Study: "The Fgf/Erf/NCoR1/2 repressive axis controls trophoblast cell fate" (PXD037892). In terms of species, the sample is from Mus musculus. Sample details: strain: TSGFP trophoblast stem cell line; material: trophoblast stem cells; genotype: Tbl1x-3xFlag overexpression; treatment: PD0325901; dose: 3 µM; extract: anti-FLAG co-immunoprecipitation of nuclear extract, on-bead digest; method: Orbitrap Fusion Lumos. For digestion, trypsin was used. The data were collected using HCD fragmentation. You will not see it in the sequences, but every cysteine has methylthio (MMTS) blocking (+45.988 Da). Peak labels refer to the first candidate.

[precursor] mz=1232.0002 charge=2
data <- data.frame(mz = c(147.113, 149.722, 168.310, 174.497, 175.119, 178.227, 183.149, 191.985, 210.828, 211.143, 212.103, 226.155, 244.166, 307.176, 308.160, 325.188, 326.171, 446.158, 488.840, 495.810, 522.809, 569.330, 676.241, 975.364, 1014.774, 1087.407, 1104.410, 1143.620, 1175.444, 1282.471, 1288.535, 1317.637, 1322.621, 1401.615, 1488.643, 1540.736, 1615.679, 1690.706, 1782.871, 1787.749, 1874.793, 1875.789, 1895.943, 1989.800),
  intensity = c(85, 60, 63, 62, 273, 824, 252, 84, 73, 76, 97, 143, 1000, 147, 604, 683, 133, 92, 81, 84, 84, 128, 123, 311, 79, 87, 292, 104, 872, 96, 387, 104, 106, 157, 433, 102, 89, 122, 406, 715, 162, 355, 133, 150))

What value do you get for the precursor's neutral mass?
Neutral mass: 2461.986 Da; formula: (m/z − 1.00728) × 2.

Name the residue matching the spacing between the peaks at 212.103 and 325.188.
The residue mass of leucine or isoleucine (L/I) is 113.084, which matches the gap of 113.085.

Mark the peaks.
y_1 = 175.119, y_9 = 1104.410, y_10 = 1175.444, y_12 = 1401.615, y_15 = 1690.706, y_16 = 1787.749, y_17 = 1874.793, y_18 = 1989.800, b_2 = 212.103, b_3 = 325.188, b_6 = 676.241, b_9 = 975.364, b_14 = 1488.643, b_3-H2O = 307.176, b_3-NH3 = 308.160, int PI-CO = 183.149, int PI = 211.143, y_17 isotope = 1875.789

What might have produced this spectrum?
NPICDSPSDSLLAENFSCSTDR - high

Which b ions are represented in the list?
b2, b3, b6, b9 and b14.

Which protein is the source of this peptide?
Little elongation complex subunit 1 (Ice1, E9Q286), residues 905 to 926.

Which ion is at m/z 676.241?
At m/z 676.241: b_6, corresponding to the first 6 residues (NPICDS), charge 1+.